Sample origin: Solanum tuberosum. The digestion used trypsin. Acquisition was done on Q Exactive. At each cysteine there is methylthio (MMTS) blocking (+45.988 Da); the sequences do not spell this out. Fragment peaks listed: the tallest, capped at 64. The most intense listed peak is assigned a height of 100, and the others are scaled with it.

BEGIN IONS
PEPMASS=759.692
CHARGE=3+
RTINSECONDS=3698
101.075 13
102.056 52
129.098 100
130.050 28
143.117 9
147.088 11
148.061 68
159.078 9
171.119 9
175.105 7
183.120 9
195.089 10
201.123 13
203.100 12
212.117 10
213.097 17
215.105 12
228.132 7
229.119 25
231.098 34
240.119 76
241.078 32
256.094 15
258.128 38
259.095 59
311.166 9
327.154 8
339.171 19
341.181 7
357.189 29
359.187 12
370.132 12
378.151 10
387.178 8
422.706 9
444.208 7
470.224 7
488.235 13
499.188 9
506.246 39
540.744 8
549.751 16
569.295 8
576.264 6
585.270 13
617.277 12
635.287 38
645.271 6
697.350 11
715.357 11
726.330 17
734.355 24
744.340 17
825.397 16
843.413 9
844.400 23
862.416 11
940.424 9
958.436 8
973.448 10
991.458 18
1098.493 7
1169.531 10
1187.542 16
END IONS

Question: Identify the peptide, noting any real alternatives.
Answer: EEEEKVVDASAVEQVEKTEE - 99%

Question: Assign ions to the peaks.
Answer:
148.061,y1
259.095,b2
102.056,a1
506.246,y4
635.287,y5
231.098,a2
130.050,y1-H2O
229.119,internal VE
734.355,y6
844.400,y7-H2O
991.458,y8
726.330,b6-H2O
744.340,b6
549.751,b10-H2O^2
825.397,b7-H2O
1187.542,b11
201.123,internal VE-CO
488.235,y4-H2O
585.270,b11-H2O^2
617.277,y5-H2O
215.105,internal VD
862.416,y7
973.448,y8-H2O
378.151,y3
1169.531,b11-H2O
159.078,internal AS
940.424,b8-H2O
843.413,b7
422.706,y7-H2O^2
958.436,b8
1098.493,b10-H2O
645.271,b5

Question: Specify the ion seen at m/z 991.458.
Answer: m/z 991.458: y8, the last 8 residues (EQVEKTEE), charge 1+.

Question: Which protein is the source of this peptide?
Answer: Induced stolon tip protein (KY290_025664, A0ABQ7UVX4), residues 126 to 145 (not unique: other genes encoding it, 1).

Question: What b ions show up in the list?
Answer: b2, b5, b6, b7, b8 and b11.

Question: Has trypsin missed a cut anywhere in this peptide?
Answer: 2 found, after K5 and K17.